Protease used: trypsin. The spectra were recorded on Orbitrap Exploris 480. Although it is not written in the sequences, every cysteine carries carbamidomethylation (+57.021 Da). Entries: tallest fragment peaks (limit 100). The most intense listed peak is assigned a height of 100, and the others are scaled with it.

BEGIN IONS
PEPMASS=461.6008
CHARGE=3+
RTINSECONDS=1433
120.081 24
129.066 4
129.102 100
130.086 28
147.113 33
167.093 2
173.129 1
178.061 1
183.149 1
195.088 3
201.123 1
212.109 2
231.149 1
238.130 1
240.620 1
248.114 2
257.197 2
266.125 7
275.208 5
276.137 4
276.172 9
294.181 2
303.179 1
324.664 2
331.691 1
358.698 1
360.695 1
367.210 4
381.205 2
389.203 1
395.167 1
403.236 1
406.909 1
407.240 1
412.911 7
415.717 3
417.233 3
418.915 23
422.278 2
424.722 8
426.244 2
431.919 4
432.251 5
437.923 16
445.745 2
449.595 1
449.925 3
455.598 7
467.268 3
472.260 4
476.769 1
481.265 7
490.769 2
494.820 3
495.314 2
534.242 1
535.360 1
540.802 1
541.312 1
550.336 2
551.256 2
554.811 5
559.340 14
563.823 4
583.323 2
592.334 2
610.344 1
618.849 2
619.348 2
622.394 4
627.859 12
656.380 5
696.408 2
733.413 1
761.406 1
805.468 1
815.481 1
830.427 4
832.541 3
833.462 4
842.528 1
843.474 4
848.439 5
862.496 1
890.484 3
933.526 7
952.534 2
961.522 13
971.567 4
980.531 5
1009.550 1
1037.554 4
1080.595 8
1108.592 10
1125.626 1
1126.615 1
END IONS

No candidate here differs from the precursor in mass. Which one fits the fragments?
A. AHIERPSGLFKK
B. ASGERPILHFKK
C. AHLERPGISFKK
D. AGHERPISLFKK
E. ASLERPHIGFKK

Pick D, AGHERPISLFKK. Matched b and y ions: 11 for A, 9 for B, 11 for C, 21 for D and 8 for E.

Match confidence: 99%
Assigned peaks: y1-H2O 129.102 | y1 147.113 | y1-NH3 130.086 | imm(F) 120.081 | y10^3 418.915 | y11^3 437.923 | y9^2 559.340 | b9 961.522 | b10 1108.592 | int(FK) 276.172 | a10 1080.595 | b8^2 424.722 | a9 933.526 | b9^2 481.265 | p-H2O^3 455.598 | b3 266.125 | y11^2 656.380 | b8 848.439 | y2 275.208 | y5 622.394 | b5^2 276.137 | b2 129.066 | b8-H2O 830.427 | b9-H2O^2 472.260 | int(GH) 195.088 | b8-H2O^2 415.717 | y8^2 494.820 | y9-H2O^2 550.336 | b11^2 13C 619.348 | b11^2 618.849 | y3 422.278 | b3-H2O 248.114 | b6^2 324.664 | b7^2 381.205 | int(GH-CO) 167.093 | y2-H2O 257.197 | y4 535.360 | a3 238.130 | b5-NH3 534.242 | b7 761.406 | b4 395.167 | int(IS-CO) 173.129 | a7 733.413 | int(IS) 201.123